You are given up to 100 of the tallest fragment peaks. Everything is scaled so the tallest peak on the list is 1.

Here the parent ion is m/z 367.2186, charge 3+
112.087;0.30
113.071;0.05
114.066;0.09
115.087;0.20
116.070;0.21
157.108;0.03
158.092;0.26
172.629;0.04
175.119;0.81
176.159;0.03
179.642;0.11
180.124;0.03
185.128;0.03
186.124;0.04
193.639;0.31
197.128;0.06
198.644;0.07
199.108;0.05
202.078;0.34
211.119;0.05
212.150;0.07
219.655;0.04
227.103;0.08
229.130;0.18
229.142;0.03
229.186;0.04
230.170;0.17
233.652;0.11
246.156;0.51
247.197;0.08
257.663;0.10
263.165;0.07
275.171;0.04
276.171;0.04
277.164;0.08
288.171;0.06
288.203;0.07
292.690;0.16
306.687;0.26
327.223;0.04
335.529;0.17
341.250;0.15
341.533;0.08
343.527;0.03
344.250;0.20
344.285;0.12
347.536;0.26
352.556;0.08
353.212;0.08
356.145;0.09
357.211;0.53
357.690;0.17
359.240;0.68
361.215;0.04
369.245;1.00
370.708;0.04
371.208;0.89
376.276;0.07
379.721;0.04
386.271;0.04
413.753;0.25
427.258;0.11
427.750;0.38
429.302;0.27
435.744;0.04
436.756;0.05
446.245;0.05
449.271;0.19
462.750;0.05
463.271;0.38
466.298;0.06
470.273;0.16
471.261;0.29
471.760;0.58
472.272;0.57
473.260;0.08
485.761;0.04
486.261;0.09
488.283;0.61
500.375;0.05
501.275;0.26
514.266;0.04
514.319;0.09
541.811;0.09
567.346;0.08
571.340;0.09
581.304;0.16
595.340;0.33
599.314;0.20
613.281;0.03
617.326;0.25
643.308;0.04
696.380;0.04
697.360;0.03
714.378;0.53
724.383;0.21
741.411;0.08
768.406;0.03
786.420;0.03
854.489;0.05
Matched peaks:
mz,ion
175.119,y1 +R
246.156,y2 +A
359.240,y3 +I
180.124,y3^2
488.283,y4 +E
617.326,y5 +E
714.378,y6 +P
357.690,y6^2
386.271,b1 +(+229.16)-R
193.639,b1^2
306.687,b3^2 +PE
741.411,b4 +E
371.208,b4^2
854.489,b5 +I
427.750,b5^2
463.271,b6^2 +A
157.108,y1-H2O
158.092,y1-NH3
229.130,y2-NH3
470.273,y4-H2O
471.261,y4-NH3
599.314,y5-H2O
466.298,b2-NH3
233.652,b2-NH3^2
595.340,b3-NH3
724.383,b4-NH3
361.215,precursor-H2O^3
185.128,internal IA
199.108,internal PE-CO
227.103,internal PE
356.145,internal PEE
112.087,imm R-NH3
230.170,whole tag
Hits: {"(+229.16)-RPEEIAR": "high, 99%"}
Mods: a TMT 6/10/11-plex tag on the N-terminus; Theoretical neutral mass: 1098.6348 Da; Precursor error: -0.8 ppm; Share of listed intensity explained: 50%; Cleavages seen: 6 of 6; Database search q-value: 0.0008

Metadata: Species of origin: Chryseobacterium sp. P567. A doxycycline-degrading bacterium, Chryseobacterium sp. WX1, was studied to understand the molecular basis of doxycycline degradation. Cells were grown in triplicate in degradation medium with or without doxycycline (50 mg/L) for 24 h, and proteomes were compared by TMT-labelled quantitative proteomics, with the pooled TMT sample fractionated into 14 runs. The peptides result from digestion with trypsin. Run on Orbitrap Exploris 480, fragmented with HCD.